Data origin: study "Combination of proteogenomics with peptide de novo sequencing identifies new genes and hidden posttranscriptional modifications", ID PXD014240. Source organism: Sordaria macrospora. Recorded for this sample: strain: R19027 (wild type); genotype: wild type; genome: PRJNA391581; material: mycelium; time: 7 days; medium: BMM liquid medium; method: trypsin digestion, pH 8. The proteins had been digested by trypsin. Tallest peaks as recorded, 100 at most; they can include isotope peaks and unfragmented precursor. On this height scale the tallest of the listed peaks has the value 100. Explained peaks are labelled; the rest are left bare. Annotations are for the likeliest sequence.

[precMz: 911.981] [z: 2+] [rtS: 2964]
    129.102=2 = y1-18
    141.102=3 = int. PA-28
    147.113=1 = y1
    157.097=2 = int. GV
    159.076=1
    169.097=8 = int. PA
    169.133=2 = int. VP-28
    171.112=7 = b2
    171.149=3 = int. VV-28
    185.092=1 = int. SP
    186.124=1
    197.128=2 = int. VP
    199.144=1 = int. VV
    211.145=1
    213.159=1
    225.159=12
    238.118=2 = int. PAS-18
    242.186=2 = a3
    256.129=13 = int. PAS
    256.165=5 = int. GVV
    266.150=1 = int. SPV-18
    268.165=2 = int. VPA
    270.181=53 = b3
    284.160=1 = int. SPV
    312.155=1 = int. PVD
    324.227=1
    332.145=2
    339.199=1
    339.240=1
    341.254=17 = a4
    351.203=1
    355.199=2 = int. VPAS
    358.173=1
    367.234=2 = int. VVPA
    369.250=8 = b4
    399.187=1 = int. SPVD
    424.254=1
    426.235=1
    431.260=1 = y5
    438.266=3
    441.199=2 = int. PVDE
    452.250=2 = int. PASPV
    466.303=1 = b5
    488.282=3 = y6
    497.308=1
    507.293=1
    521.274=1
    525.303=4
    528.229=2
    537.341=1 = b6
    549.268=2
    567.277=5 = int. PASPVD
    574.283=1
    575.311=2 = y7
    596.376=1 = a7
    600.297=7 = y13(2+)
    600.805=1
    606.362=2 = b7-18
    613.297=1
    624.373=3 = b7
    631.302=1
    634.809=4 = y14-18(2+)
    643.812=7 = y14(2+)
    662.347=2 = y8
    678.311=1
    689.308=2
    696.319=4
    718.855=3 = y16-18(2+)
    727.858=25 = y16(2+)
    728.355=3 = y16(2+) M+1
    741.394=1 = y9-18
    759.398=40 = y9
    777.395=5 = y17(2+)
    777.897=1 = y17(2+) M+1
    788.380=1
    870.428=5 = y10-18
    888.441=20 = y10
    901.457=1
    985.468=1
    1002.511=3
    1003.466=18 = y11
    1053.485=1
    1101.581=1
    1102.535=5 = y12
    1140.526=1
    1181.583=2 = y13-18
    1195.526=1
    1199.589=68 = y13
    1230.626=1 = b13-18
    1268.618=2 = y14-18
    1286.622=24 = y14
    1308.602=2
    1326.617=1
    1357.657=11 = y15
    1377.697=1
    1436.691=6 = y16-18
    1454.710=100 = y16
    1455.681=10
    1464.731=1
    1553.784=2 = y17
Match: IGVVPASPVDEPSSGGGGLK (0.99)
Chemical formula: C79H131N21O28
Calculated mass: 1821.9472 Da
Intensity explained: 88%
Bond coverage: 15 of 19
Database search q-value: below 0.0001
Protein: Epoxide hydrolase N-terminal domain-containing protein (SMACR_06535, A0A8S8ZZL2)
Order not fixed by the main ion series: I1-G2, G16-L19
Further peaks fit a co-eluting peptide: TGNSSFEVTLVDNKPSE/2 at m/z 912.44, with b2 159.08, y3 332.15, y5 574.28, y6 689.31, y7 788.38, y8 901.46, y9 1002.51, y10 1101.58, y12 1377.70